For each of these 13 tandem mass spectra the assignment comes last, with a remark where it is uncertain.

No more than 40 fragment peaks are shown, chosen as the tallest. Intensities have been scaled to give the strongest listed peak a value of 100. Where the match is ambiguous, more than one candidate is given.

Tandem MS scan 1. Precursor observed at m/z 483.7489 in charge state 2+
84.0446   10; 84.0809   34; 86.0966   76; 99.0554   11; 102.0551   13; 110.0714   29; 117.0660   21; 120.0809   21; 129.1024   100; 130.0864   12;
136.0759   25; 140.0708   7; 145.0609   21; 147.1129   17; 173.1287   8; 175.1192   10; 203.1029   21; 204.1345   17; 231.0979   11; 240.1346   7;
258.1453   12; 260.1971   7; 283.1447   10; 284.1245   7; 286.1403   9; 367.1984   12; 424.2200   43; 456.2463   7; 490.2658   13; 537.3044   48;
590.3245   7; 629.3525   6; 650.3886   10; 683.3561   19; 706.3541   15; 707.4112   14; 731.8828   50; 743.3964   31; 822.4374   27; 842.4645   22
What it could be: {"GSN[Deamidated]GILGYGK": "99%"}
Modifications: deamidation on N3; Bond coverage: 8 of 9; Neutral mass: 965.483 Da
Explained peaks:
84.08	Imm-K-17
86.10	Imm-L/I
117.07	a2
129.10	y1-18
130.09	y1-17
136.08	Imm-Y
145.06	b2
147.11	y1
204.13	y2
286.14	N[Deamidated]GI internal
367.20	y3
424.22	y4
537.30	y5
650.39	y6
707.41	y7
822.44	y8

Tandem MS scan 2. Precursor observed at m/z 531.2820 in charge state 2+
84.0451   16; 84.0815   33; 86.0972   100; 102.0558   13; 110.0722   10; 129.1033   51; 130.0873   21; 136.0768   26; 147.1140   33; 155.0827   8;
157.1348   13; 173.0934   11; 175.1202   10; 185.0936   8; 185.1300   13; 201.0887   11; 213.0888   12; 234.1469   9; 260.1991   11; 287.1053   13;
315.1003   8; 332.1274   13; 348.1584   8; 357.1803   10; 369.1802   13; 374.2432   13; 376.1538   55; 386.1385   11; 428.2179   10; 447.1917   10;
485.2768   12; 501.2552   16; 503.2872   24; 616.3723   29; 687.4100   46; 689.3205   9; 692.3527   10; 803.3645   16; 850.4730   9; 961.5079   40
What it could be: unidentified
Neutral mass: 1060.549 Da

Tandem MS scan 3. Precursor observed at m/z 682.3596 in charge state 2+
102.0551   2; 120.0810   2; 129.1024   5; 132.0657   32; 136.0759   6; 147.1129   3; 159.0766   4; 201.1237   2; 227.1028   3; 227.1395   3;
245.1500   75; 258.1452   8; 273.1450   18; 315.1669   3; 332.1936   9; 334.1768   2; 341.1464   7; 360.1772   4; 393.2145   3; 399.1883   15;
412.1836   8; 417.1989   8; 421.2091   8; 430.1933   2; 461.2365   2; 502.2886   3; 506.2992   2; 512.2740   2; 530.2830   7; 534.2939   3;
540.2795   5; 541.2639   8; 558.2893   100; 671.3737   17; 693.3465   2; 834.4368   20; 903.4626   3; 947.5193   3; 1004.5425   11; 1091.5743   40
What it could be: not identified
Neutral mass: 1362.705 Da

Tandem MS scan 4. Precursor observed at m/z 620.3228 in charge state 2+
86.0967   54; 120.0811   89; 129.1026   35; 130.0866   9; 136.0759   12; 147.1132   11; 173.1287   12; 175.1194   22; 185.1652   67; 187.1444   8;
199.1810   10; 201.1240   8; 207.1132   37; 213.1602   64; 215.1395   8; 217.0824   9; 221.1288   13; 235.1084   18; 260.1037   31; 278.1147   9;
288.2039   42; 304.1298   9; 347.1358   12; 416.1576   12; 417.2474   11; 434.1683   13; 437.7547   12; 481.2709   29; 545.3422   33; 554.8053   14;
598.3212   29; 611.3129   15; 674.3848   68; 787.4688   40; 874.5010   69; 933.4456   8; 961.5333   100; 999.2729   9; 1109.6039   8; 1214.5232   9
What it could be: {"[Acetyl]-SFSSIEKEIR via the M+2 peak": "90%"}
Modifications: acetylation on the N-terminus; Bond coverage: 9 of 9; Neutral mass: 1238.631 Da (M+2 peak)
Explained peaks:
86.10	Imm-L/I
120.08	Imm-F
173.13	SI-28 internal
175.12	y1
201.12	SI internal
207.11	FS-28 internal
235.11	FS internal
288.20	y2
417.25	y3
437.75	y7^2+
481.27	y8^2+
545.34	y4
554.81	y9^2+
674.38	y5
787.47	y6
874.50	y7
961.53	y8

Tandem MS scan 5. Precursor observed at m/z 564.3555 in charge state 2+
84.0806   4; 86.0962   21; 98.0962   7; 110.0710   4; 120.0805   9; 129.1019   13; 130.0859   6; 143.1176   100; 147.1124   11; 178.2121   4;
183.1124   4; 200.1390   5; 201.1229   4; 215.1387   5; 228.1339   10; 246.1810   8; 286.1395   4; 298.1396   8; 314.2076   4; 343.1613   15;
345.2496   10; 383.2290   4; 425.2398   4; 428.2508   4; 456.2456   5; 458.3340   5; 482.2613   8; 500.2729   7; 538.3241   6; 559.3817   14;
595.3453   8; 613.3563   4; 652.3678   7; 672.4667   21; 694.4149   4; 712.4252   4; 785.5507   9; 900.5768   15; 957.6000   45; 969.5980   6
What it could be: no peptide assigned
Neutral mass: 1126.696 Da

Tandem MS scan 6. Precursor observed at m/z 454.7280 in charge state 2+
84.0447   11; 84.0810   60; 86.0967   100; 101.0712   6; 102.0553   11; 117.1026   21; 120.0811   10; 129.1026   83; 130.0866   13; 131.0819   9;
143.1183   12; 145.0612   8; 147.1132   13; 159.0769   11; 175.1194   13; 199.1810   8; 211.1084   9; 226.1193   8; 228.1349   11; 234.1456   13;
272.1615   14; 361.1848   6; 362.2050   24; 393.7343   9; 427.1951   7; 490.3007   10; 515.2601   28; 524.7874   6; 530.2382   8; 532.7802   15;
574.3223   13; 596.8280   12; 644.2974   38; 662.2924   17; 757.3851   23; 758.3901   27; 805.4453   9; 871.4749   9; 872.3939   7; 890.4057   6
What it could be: no peptide assigned
Neutral mass: 907.441 Da

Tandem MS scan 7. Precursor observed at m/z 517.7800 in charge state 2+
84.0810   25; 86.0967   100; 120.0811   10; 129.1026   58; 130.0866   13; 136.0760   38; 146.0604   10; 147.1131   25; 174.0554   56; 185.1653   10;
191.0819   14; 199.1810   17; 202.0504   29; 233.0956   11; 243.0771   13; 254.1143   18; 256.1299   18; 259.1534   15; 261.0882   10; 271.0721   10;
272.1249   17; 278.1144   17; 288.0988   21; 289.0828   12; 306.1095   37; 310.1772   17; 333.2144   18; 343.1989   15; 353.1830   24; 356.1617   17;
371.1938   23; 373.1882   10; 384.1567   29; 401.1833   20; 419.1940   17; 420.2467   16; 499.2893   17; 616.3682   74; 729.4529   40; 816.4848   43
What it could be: no peptide assigned
Neutral mass: 1033.545 Da

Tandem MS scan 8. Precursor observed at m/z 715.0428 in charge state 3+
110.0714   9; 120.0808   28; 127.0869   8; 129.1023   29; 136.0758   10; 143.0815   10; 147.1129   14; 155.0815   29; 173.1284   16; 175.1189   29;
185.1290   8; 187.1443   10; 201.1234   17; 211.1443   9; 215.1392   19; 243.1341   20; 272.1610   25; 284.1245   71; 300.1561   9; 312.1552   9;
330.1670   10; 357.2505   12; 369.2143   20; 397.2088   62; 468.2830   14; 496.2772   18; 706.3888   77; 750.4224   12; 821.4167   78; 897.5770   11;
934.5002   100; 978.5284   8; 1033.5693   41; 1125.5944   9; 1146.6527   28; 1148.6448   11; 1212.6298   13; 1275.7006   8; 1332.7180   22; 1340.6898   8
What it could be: unidentified
Neutral mass: 2142.107 Da

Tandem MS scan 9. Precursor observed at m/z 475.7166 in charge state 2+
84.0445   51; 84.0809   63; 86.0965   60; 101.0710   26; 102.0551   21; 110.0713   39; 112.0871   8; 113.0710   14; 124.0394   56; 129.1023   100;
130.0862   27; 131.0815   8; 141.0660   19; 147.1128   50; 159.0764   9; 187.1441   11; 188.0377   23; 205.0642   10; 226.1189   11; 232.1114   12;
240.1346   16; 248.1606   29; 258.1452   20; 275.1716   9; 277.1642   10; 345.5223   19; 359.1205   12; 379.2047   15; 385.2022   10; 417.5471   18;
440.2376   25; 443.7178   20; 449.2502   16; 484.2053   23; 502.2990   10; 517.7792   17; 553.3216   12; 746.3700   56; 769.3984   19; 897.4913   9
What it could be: {"GM[Oxidation]DENLQK": "99%"}
Modifications: oxidation on M2; Bond coverage: 4 of 7; Neutral mass: 949.419 Da
Explained peaks:
84.04	Imm-E-18
84.08	Imm-K-17
86.10	Imm-L/I
101.07	Imm-Q
102.06	Imm-E
129.10	y1-18
130.09	y1-17
141.07	b2-64
147.11	y1
205.06	b2
258.15	y2-17
275.17	y2
359.12	DEN internal
443.72	parent-64^2+
502.30	y4
746.37	y6

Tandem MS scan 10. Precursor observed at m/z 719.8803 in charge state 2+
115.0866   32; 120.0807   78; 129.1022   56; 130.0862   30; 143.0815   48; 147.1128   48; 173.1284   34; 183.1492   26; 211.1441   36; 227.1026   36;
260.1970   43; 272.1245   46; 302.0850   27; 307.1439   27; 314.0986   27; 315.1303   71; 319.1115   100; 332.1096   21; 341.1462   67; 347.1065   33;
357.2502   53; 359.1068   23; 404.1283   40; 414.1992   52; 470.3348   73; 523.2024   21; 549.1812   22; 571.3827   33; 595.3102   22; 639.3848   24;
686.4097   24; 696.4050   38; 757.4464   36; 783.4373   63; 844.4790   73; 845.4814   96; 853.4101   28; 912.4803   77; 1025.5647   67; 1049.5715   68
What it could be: {"[Acetyl]-VGDVLESGPNAPIK via the M+1 peak": "90%"}
Modifications: acetylation on the N-terminus; Bond coverage: 8 of 13; Neutral mass: 1437.746 Da (M+1 peak)
Explained peaks:
129.10	y1-18
130.09	y1-17
147.11	y1
260.20	y2
272.12	GDV internal
357.25	y3
639.38	y6
696.41	y7
783.44	y8
912.48	y9
1025.56	y10

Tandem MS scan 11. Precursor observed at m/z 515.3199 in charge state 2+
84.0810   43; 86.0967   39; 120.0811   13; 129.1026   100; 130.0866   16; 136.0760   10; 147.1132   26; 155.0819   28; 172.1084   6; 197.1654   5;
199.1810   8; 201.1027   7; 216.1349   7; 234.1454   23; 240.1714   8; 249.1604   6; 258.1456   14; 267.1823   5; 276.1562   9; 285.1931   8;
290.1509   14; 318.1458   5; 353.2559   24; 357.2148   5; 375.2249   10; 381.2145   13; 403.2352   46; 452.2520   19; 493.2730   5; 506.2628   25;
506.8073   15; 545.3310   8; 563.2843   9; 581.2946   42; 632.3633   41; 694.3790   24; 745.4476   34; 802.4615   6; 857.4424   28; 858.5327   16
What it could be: unassigned
Neutral mass: 1028.625 Da

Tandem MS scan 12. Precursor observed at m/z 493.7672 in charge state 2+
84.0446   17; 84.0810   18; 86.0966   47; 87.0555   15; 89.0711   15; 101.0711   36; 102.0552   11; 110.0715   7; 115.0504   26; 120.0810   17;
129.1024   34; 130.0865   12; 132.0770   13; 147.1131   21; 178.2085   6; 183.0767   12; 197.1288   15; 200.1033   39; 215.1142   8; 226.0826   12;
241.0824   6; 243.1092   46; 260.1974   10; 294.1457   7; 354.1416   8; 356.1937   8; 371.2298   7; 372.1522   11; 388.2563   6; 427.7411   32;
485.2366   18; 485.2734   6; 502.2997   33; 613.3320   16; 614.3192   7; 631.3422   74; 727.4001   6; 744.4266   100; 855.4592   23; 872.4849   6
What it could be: {"[Acetyl]-AQIENQLK via the M+1 peak": "75%", "[Acetyl]-AQ[Deamidated]IENQLK": "15%"}
The 1 Da shift has two readings: isotope or deamidation.
Neutral mass: 985.520 Da (M+1 peak)
Explained peaks (top candidate):
84.04	Imm-E-18
84.08	Imm-K-17
86.10	Imm-L/I
87.06	Imm-N
101.07	Imm-Q
102.06	Imm-E
129.10	y1-18
130.09	y1-17
147.11	y1
215.11	NQ-28 internal
243.11	NQ internal
260.20	y2
354.14	ENQ-18 internal
356.19	NQL internal
371.23	y3-17
372.15	ENQ internal
388.26	y3
427.74	y7-18^2+
485.24	QIEN internal
485.27	y4-17
502.30	y4
613.33	y5-18
614.32	y5-17
631.34	y5
727.40	y6-17
744.43	y6
855.46	y7-17
872.48	y7

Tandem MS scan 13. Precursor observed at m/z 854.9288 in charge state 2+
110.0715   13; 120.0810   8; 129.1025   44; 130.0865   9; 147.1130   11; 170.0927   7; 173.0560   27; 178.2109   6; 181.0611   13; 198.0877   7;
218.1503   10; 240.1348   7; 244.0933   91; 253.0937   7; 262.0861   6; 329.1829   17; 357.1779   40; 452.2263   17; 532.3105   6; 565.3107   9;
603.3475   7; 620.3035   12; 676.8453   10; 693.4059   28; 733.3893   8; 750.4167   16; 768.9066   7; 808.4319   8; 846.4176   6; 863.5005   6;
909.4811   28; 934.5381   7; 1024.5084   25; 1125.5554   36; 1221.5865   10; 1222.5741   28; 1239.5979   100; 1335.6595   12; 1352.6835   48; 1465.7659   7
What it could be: {"[Acetyl]-EALINTDTDKIGGYR via the M+1 peak": "90%"}
Modifications: acetylation on the N-terminus; Bond coverage: 11 of 14; Neutral mass: 1707.843 Da (M+1 peak)
Explained peaks:
329.18	INT internal
452.23	y4
565.31	y5
620.30	y11^2+
676.85	y12^2+
693.41	y6
733.39	y13^2+
768.91	y14^2+
808.43	y7
909.48	y8
1024.51	y9
1125.56	y10
1221.59	y11-18
1222.57	y11-17
1239.60	y11
1335.66	y12-17
1352.68	y12
1465.77	y13

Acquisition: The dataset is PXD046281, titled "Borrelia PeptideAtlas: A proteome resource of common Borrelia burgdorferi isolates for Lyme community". The origin of the sample is Borreliella burgdorferi. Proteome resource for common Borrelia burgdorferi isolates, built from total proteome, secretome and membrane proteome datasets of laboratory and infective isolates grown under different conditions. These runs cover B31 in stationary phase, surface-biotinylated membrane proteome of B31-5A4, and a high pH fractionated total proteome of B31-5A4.